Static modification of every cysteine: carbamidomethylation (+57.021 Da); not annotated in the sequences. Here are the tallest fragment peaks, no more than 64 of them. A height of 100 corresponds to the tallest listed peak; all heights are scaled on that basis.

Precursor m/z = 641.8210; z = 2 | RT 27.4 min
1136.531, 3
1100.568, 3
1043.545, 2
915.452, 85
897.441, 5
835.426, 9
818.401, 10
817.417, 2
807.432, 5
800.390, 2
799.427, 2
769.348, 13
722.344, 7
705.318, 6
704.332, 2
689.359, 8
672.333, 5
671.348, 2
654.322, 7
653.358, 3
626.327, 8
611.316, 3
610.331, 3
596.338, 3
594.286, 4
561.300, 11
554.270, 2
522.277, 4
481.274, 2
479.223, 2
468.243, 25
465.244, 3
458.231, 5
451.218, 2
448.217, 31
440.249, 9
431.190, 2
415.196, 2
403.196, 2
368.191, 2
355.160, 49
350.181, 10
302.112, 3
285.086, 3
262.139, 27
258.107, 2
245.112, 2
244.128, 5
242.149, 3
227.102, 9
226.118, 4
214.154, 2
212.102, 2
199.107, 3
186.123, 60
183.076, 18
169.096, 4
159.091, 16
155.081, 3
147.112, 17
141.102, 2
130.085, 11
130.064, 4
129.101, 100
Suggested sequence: AE[-18.0106]GKPEQIWDK (probable, 85%)
Molecular formula: C58H87N15O18 | Monoisotopic mass: 1281.6354 Da | Error: -6.2 ppm | Backbone bonds with an ion: 9 of 10 | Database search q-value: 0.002 | Taxon: Flavobacterium johnsoniae | Order not shown by the fragments: A1-E2
Ions assigned:
1136.531, 3 b10
1100.568, 3 y9
1043.545, 2 y8
915.452, 85 y7
897.441, 5 y7-H2O
835.426, 9 b8
818.401, 10 y6
817.417, 2 b8-H2O
807.432, 5 a8
800.390, 2 y6-H2O
799.427, 2 ?
769.348, 13 int(PEQIWD)
722.344, 7 b7
705.318, 6 b7-NH3
704.332, 2 b7-H2O
689.359, 8 y5
672.333, 5 y5-NH3
671.348, 2 y5-H2O
654.322, 7 int(PEQIW)
653.358, 3 ?
626.327, 8 ?
611.316, 3 ?
610.331, 3 ?
596.338, 3 ?
594.286, 4 b6
561.300, 11 y4
554.270, 2 ?
522.277, 4 y8^2+
481.274, 2 ?
479.223, 2 ?
468.243, 25 int(PEQI)
465.244, 3 b5
458.231, 5 y7^2+
451.218, 2 ?
448.217, 31 y3
440.249, 9 ?
431.190, 2 y3-NH3
415.196, 2 int(IWD)
403.196, 2 ?
368.191, 2 b4
355.160, 49 int(PEQ)
350.181, 10 b4-H2O
302.112, 3 int(WD)
285.086, 3 ?
262.139, 27 y2
258.107, 2 int(EQ)
245.112, 2 y2-NH3
244.128, 5 y2-H2O
242.149, 3 int(QI)
227.102, 9 int(PE)
226.118, 4 ?
214.154, 2 int(QI-CO)
212.102, 2 a3
199.107, 3 int(PE-CO)
186.123, 60 int(GK)
183.076, 18 b2
169.096, 4 ?
159.091, 16 immonium W
155.081, 3 a2
147.112, 17 y1
141.102, 2 ?
130.085, 11 y1-NH3
130.064, 4 ?
129.101, 100 y1-H2O

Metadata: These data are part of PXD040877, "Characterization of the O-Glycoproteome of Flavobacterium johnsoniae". The analysed material came from Flavobacterium johnsoniae UW101. Conditions of this sample: strain: UW101; material: soluble fraction; extract: SDS-PAGE gel bands, trypsin digest. The sample was digested using trypsin. Instrument = Orbitrap Fusion Lumos.